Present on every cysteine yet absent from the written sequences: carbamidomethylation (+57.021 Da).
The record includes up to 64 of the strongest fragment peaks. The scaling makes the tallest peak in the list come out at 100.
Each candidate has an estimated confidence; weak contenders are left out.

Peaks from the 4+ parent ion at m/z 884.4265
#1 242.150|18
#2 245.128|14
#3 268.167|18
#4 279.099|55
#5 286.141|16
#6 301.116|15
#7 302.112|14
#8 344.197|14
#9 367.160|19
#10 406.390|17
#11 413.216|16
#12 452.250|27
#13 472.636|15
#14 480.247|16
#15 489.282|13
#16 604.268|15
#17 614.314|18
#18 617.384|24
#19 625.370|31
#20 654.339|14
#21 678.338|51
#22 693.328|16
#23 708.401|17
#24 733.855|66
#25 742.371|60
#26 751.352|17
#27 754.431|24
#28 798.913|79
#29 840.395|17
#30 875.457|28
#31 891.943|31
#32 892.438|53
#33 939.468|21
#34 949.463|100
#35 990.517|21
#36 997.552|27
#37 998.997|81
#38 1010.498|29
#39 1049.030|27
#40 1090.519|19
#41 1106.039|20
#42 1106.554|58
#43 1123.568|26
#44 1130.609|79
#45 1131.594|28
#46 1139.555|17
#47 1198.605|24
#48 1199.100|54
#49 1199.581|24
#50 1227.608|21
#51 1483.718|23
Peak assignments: 949.463 = y16++, 998.997 = y17++, 798.913 = y14++, 733.855 = y13-NH3++, 742.371 = y13++, 279.099 = b2, 1199.100 = y21++ 13C, 892.438 = y15++ 13C, 678.338 = y12++, 891.943 = y15++, 997.552 = y9, 617.384 = y5, 1198.605 = y21++, 754.431 = y6, 1483.718 = y13, 1227.608 = y11, 1106.039 = y19++, 242.150 = IQ internal, 614.314 = y11++, 840.395 = b7, 1139.555 = b10, 693.328 = b6, 286.141 = ADV internal, 301.116 = NAD internal, 344.197 = PFV internal, 245.128 = PF internal, 302.112 = DW internal, 489.282 = y4
Proposed peptide: YDAPFVFAEVNADVVDWIQQDDGSVHKSINR, 99%
Molecular formula: C158H232N42O51
Organism: Homo sapiens
Neutral mass: 3533.677 Da

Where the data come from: organism=Homo sapiens. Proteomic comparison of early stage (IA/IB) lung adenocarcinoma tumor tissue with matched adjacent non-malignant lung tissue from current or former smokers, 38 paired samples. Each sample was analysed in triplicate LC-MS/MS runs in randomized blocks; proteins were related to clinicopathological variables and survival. Conditions of this sample: material: lung tissue; clinical group: lung adenocarcinoma tumor; method: nanoLC-MS/MS, Q Exactive Plus, data-dependent, label-free. Digestion protease: trypsin. Fragmentation used: HCD.